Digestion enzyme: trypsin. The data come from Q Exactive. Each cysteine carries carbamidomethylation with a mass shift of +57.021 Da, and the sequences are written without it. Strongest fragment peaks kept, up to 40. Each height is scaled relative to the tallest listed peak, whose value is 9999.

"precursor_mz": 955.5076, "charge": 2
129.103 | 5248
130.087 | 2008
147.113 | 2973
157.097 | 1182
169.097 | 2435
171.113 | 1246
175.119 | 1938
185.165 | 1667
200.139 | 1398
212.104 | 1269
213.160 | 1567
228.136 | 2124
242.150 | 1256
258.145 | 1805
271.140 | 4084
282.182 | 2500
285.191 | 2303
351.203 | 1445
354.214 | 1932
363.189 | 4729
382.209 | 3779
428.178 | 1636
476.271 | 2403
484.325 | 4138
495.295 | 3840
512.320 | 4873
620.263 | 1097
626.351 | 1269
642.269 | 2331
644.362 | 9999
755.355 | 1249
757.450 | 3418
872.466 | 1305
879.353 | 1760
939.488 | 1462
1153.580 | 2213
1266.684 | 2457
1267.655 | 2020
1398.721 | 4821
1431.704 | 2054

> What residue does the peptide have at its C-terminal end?
The residue is lysine (K).

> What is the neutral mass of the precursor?
Applying (m/z − 1.00728) × 2 yields 1909.001 Da.

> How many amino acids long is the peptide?
18 residues in total.

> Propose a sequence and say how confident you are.
KGVNLPNTDVDLPALSEK
Confidence in the match: 90%

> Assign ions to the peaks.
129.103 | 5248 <y1-H2O>
130.087 | 2008 <y1-NH3>
147.113 | 2973 <y1>
157.097 | 1182 <internal GV>
169.097 | 2435 <b2-NH3>
171.113 | 1246 <unknown>
175.119 | 1938 <unknown>
185.165 | 1667 <unknown>
200.139 | 1398 <internal NL-CO>
212.104 | 1269 <internal PN>
213.160 | 1567 <unknown>
228.136 | 2124 <internal NL>
242.150 | 1256 <unknown>
258.145 | 1805 <y2-H2O>
271.140 | 4084 <internal GVN>
282.182 | 2500 <internal LPA>
285.191 | 2303 <b3>
351.203 | 1445 <unknown>
354.214 | 1932 <unknown>
363.189 | 4729 <y3>
382.209 | 3779 <b4-NH3>
428.178 | 1636 <internal PNTD>
476.271 | 2403 <y4>
484.325 | 4138 <a5>
495.295 | 3840 <b5-NH3>
512.320 | 4873 <b5>
620.263 | 1097 <unknown>
626.351 | 1269 <y6-H2O>
642.269 | 2331 <internal PNTDVD>
644.362 | 9999 <y6>
755.355 | 1249 <unknown>
757.450 | 3418 <y7>
872.466 | 1305 <y8>
879.353 | 1760 <unknown>
939.488 | 1462 <b9>
1153.580 | 2213 <b11>
1266.684 | 2457 <b12>
1267.655 | 2020 <unknown>
1398.721 | 4821 <y13>
1431.704 | 2054 <unknown>

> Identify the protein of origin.
Pyruvate kinase (ace-8, Q7RVA8), residues 190 to 207.